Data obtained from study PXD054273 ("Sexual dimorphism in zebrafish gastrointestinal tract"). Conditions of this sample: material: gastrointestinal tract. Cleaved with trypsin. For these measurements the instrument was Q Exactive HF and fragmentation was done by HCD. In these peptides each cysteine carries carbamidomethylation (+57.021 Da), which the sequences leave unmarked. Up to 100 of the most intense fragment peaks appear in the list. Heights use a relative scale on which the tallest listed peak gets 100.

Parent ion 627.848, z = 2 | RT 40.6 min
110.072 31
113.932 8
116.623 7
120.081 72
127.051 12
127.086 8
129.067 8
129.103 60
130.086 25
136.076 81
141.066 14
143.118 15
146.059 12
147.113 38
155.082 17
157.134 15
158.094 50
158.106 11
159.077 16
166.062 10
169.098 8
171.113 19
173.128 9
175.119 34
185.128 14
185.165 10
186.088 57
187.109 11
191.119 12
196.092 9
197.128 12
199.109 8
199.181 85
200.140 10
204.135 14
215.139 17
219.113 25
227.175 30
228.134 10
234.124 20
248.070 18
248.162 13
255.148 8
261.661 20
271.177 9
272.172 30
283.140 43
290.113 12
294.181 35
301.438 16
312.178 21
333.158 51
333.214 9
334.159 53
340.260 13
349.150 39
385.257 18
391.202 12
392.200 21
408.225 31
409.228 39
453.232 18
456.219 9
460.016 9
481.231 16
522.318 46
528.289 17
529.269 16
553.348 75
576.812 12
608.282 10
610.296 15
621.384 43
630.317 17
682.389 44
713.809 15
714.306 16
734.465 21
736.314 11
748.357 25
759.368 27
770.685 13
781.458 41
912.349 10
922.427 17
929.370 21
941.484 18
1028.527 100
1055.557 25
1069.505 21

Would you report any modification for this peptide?
None to report.

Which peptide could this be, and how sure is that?
LISCVEPAPLR (confidence 99%)

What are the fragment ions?
158.094 [y(1)-17] | 175.119 [y(1)] | 199.181 [a(2)] | 227.175 [b(2)] | 271.177 [y(2)-17] | 385.257 [y(3)] | 553.348 [y(5)] | 682.389 [y(6)] | 781.458 [y(7)] | 941.484 [y(8)] | 1028.527 [y(9)]

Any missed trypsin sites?
No, none.

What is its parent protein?
Protein phosphatase 6, regulatory subunit 2a (ppp6r2a, Q5RGI5), residues 169 to 179.

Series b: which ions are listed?
b2.

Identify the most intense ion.
The peak at m/z 1028.527 comes from y(9), that is, the last 9 residues (SCVEPAPLR), charge 1+.